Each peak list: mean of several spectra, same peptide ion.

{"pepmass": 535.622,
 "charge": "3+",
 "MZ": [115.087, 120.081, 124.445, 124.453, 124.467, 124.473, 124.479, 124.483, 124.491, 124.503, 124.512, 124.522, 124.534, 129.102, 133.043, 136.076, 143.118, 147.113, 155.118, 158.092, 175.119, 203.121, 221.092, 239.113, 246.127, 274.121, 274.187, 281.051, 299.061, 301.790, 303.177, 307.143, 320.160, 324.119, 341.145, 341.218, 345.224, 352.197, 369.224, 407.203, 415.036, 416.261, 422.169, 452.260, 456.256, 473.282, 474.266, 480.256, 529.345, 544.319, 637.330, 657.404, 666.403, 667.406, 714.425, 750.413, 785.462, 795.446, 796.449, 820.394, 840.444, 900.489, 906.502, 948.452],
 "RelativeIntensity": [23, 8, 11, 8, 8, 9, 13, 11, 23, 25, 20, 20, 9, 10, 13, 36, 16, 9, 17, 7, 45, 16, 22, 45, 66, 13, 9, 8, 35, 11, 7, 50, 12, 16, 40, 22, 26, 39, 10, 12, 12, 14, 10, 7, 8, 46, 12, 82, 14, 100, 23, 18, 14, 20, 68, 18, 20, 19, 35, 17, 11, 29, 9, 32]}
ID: THLQPQDAGLAQAVR
Probability correct: 99%
Other candidates: none found
Calculated mass: 1603.8431 Da
Explained intensity: 45%
Cleavages seen: 12 of 14
Residues the ladder does not order: T1-H2, P5-Q6
Fragment ions: 175.12 y1+, 274.19 y2+, 345.22 y3+, 473.28 y4+, 544.32 y5+, 657.40 y6+, 714.43 y7+, 785.46 y8+, 900.49 y9+, 239.11 b2+, 352.20 b3+, 480.26 b4+, 820.39 b7+, 948.45 b9+, 158.09 y1-NH3+, 456.26 y4-NH3+, 452.26 a4+, 341.15 internal PQD

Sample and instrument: The sample was taken from Escherichia coli. MS/MS fragmentation: HCD.